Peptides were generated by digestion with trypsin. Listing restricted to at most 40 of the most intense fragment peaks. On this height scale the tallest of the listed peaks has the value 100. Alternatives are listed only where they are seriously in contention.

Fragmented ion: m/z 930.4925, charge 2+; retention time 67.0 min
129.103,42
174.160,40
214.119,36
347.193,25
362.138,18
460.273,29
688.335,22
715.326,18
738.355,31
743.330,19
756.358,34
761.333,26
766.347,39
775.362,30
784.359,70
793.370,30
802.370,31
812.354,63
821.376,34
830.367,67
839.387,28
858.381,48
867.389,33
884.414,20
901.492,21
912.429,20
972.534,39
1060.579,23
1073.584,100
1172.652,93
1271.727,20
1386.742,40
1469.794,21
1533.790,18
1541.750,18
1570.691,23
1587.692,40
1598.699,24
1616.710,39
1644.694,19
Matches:
#1 GGVIM(+15.99)DVVTAEQAIIAEK, probability 0.99
Modified residues: oxidation on M5; Calculated monoisotopic mass: 1858.9710 Da; Precursor mass error: -0.3 ppm; Backbone bonds with an ion: 10 of 17
Peak labels:
* 1073.584 = y10
* 1172.652 = y11
* 129.103 = y1-H2O
* 1386.742 = y13
* 972.534 = y9
* 214.119 = b3
* 460.273 = y4
* 347.193 = y3
* 688.335 = b7
* 1469.794 = y14-CH4SO
* 901.492 = y8
* 1271.727 = y12
* 362.138 = internal-M(+15.99)DV
* 1533.790 = y14